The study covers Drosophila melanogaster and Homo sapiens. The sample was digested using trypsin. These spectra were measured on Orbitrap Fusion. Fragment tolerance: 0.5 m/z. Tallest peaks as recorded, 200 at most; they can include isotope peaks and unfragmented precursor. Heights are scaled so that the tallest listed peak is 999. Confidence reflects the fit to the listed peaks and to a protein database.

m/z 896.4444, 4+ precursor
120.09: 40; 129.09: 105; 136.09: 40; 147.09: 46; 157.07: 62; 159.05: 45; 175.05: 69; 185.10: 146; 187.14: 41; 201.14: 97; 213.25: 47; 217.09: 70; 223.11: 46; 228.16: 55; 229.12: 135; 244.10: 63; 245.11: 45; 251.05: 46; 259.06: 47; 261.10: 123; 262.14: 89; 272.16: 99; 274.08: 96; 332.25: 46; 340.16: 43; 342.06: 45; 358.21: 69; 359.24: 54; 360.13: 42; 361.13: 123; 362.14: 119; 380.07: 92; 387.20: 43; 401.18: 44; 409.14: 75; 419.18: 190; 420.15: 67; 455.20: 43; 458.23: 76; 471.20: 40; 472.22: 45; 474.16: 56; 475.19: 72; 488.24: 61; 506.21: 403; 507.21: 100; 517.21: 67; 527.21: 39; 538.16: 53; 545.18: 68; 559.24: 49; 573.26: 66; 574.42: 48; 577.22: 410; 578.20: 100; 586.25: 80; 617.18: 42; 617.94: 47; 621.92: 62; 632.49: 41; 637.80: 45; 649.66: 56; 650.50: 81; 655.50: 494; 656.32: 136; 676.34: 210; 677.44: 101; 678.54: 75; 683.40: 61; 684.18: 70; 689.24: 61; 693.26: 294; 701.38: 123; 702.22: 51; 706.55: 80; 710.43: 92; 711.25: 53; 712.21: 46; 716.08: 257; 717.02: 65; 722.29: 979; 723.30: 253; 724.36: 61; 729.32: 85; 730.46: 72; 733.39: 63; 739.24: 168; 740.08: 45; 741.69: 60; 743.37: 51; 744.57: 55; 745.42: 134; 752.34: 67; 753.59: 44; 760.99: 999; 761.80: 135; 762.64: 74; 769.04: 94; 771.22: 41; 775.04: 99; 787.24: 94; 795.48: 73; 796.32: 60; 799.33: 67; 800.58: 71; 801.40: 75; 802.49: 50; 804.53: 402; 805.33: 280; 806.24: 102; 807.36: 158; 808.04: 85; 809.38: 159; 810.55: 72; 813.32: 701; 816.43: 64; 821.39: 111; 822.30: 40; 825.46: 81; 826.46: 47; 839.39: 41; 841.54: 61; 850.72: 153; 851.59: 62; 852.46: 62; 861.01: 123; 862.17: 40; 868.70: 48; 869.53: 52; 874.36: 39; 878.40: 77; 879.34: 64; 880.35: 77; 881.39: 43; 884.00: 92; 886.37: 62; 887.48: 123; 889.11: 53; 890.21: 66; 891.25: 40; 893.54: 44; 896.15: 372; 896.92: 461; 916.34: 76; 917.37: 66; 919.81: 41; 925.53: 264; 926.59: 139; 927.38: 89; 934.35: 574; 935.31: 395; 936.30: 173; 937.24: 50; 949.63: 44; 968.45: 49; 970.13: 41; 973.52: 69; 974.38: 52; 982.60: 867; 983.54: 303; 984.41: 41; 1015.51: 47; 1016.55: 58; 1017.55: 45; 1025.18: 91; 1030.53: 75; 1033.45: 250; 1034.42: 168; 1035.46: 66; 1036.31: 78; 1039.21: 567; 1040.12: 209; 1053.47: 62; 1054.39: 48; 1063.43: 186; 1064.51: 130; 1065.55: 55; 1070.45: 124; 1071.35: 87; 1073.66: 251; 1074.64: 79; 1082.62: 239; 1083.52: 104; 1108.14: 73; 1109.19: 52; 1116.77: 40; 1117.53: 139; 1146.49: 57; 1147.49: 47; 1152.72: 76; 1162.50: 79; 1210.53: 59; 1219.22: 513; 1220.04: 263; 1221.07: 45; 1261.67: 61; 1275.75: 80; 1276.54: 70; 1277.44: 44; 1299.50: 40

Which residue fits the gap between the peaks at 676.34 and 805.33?
Subtraction gives 128.99, which matches the residue mass of glutamate (E) (129.04).

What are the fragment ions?
y1 +K: 147.09
y2 +N: 261.10
y3 +T: 362.14
y4 +G: 419.18
y5 +S: 506.21
y6 +A: 577.22
y7 +V: 676.34
y8 +E: 805.33
y9 +E: 934.35
y10 +V: 1033.45
y11 +L: 1146.49
y14++ +SAD: 710.43
b7: 878.40
b12++: 701.38
b14++ +FT: 825.46
b15++ +A: 861.01
b16++ +E: 925.53
b17++ +N: 982.60
b17+++: 655.50
b18++ +L: 1039.21
b19+++ +S: 722.29
b22++ +SAD: 1219.22
b22+++: 813.32
y4-H2O: 401.18
y6-H2O: 559.24
b19-H2O++: 1073.66
b13++ or b21+++: 775.04
b19++ or y21-H2O++: 1082.62
immonium F: 120.09
y4 M+1: 420.15
y5 M+1: 507.21
y6 M+1: 578.20
y7 M+1: 677.44
y8 M+1: 806.24
y9 M+1: 935.31
y10 M+1: 1034.42
y11 M+1: 1147.49

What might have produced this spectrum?
* TLHC(cam)RPIASLDHFTAENLSSADLVEEVASGTNK 99%

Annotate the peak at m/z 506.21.
Identity of m/z 506.21: y5 - the last 5 residues (SGTNK), charge 1+.

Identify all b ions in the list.
b7, b12, b14, b15, b16, b17, b18, b19 and b22.